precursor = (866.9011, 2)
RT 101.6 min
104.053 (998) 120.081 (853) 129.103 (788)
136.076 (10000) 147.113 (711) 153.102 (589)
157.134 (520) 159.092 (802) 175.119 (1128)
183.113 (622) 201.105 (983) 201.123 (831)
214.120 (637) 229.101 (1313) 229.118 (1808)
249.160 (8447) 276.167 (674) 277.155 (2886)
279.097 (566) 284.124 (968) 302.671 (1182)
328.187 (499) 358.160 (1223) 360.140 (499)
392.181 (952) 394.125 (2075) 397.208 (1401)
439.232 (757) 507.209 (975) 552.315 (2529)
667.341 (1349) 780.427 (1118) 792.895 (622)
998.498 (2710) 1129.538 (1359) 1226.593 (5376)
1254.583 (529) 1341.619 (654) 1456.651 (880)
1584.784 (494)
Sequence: IYDDPDM(+15.99)SLDLYTR - likely or IYDDP(+15.99)DMSLDLYTR - unlikely
The site of the modification is ambiguous.
Neutral mass: 1731.788 Da
Peak identities (best match):
104.053 (998)[immonium M] 120.081 (853)[none] 129.103 (788)[none]
136.076 (10000)[immonium Y] 147.113 (711)[none] 153.102 (589)[none]
157.134 (520)[none] 159.092 (802)[none] 175.119 (1128)[y1]
183.113 (622)[SL-H2O internal] 201.105 (983)[none] 201.123 (831)[SL internal]
214.120 (637)[none] 229.101 (1313)[none] 229.118 (1808)[LD internal]
249.160 (8447)[a2] 276.167 (674)[y2] 277.155 (2886)[b2]
279.097 (566)[YD internal] 284.124 (968)[none] 302.671 (1182)[none]
328.187 (499)[none] 358.160 (1223)[none] 360.140 (499)[none]
392.181 (952)[b3] 394.125 (2075)[YDD internal] 397.208 (1401)[none]
439.232 (757)[y3] 507.209 (975)[b4] 552.315 (2529)[y4]
667.341 (1349)[y5] 780.427 (1118)[y6] 792.895 (622)[none]
998.498 (2710)[none] 1129.538 (1359)[none] 1226.593 (5376)[none]
1254.583 (529)[none] 1341.619 (654)[none] 1456.651 (880)[none]
1584.784 (494)[none]

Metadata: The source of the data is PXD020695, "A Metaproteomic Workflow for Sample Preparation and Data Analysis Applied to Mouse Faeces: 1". The sample: organism: mouse gut metagenome; material: faeces. The proteins were cleaved with trypsin. The peptide ions were fragmented by HCD; the mass spectrometer was Q Exactive HF.